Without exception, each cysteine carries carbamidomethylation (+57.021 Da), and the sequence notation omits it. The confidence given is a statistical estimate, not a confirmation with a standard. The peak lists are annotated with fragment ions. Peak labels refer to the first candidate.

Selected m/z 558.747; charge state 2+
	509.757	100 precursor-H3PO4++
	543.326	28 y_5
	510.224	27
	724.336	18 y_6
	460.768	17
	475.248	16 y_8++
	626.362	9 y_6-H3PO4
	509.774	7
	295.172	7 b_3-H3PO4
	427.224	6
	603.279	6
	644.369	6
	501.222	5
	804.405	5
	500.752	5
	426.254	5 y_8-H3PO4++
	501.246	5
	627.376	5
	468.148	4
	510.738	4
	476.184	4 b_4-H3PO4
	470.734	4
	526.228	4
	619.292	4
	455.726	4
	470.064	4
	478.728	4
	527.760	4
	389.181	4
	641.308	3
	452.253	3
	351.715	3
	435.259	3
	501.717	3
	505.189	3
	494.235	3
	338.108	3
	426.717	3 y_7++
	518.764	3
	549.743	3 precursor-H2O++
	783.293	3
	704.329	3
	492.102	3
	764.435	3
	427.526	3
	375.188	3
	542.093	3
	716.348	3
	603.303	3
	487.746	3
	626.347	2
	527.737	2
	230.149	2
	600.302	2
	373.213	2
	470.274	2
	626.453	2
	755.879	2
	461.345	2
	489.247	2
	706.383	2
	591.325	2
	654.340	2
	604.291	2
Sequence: S[Phospho]PKT[Phospho]PTGLR [secure, 99%]
Calculated mass: 1115.4777 Da
Intensity explained: 47%
Cleavages seen: 4 of 8
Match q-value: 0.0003
Source protein: Nucleolar protein 8 (NOL8, Q76FK4)
Protein positions: 525-533
Organism: Homo sapiens
Measured neutral mass: 1115.479 Da
Order taken from the database: P5-R9

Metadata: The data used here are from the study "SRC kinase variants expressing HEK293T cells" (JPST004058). Derived from Homo sapiens. Conditions of this sample: strain: HEK293T; material: cell lysate; extract: TiO2 phosphopeptide enrichment. Cleavage enzyme: trypsin.